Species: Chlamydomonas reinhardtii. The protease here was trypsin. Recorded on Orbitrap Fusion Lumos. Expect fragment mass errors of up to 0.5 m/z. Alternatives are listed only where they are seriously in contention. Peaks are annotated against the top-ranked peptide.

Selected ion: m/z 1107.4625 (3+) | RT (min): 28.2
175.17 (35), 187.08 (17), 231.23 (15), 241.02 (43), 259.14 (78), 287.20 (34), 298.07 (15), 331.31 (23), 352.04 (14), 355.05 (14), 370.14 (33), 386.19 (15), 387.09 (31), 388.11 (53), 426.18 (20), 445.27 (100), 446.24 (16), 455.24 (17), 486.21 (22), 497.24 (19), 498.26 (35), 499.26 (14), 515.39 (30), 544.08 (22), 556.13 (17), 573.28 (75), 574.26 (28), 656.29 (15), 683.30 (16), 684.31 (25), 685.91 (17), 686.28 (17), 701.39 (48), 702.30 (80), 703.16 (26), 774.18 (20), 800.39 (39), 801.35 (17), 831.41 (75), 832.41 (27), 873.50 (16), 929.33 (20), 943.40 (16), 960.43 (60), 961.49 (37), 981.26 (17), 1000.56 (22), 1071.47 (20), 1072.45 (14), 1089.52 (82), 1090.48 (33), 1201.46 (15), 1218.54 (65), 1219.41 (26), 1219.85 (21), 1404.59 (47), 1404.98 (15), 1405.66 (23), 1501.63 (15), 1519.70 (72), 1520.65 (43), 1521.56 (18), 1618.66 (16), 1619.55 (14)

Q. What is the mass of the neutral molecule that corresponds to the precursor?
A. (m/z − 1.00728) × 3 = 3319.366 Da.

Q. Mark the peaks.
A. 175.17 [y1], 331.31 [y3], 388.11 [y4], 445.27 [y5], 573.28 [y6], 702.30 [y7], 831.41 [y8], 960.43 [y9], 1089.52 [y10], 1218.54 [y11], 1404.59 [y13], 1519.70 [y14], 1618.66 [y15], 386.19 [b5], 515.39 [b6], 701.39 [b8], 800.39 [b9], 929.33 [b10], 1000.56 [b11], 370.14 [y4-H2O], 943.40 [y9-NH3], 1071.47 [y10-H2O], 1201.46 [y11-NH3], 1501.63 [y14-H2O], 497.24 [b6-H2O], 683.30 [b8-H2O], 287.20 [y6^2 or a4], 684.31 [y7-H2O or b8-NH3], 446.24 [y5 isotope], 574.26 [y6 isotope], 703.16 [y7 isotope], 801.35 [b9 isotope], 832.41 [y8 isotope], 961.49 [y9 isotope], 1090.48 [y10 isotope], 1219.41 [y11 isotope], 1520.65 [y14 isotope], 1619.55 [y15 isotope]

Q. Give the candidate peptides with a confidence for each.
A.
1. SGAVAEGEVEAGEEEEEVDGEEEEEEQGGGVR [99%]

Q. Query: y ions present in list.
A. y1, y3, y4, y5, y6, y7, y8, y9, y10, y11, y13, y14 and y15.